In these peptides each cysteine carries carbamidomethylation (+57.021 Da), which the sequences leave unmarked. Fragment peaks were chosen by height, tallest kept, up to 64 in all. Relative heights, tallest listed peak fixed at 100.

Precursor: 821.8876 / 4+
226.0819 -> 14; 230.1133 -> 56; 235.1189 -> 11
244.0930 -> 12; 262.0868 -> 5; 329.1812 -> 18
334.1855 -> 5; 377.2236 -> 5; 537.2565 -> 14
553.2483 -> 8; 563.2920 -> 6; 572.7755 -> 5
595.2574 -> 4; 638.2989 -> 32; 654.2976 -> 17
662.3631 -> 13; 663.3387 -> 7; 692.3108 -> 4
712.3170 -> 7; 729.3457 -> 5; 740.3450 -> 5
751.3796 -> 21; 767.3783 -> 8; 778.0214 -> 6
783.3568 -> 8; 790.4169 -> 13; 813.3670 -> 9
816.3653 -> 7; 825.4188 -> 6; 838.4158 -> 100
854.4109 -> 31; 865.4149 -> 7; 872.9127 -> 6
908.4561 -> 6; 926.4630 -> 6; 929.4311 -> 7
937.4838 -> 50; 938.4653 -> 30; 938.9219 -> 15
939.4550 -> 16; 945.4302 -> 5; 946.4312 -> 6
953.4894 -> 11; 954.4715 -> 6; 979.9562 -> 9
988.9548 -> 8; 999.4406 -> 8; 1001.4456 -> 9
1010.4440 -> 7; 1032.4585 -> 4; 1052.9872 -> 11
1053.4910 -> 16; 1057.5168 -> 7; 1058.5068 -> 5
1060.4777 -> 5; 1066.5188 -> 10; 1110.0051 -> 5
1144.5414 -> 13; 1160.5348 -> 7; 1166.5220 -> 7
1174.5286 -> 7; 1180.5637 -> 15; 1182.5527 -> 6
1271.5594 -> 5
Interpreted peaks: 226.08 [int NE-H2O]; 230.11 [b2]; 235.12 [int PH]; 244.09 [int NE]; 262.09 [int TC]; 329.18 [b3]; 334.19 [int VPH]; 377.22 [y3]; 537.26 [y4]; 563.29 [b5]; 572.78 [b10++]; 638.30 [y5]; 662.36 [b6]; 729.35 [int PHVYTM]; 740.35 [b19+++]; 751.38 [y6]; 783.36 [b20+++]; 816.37 [b21+++]; 825.42 [b7]; 838.42 [y7]; 908.46 [b8-H2O]; 926.46 [b8]; 929.43 [b16-H2O++]; 937.48 [y8]; 979.96 [b17-H2O++]; 988.95 [b17++]; 1052.99 [b18++]; 1053.49 [b18++ isotope]; 1057.52 [b9]; 1058.51 [b9 isotope]; 1066.52 [y9]; 1110.01 [b19++]; 1144.54 [b10]; 1174.53 [b20++]; 1180.56 [y10]
Best candidate: TQVPHVYTMSPTKEEM(ox)TQNEVSITCMVK (moderate); else TQVPHVYTM(ox)SPTKEEMTQNEVSITCMVK (very low)
Positional isomers that this scan does not fully resolve.

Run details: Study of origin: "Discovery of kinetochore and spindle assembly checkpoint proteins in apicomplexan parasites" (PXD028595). The material is from Plasmodium berghei anka. Experimental condition: strain: ANKA; extract: immunoprecipitation (on-bead digest). Which instrument? Q Exactive HF.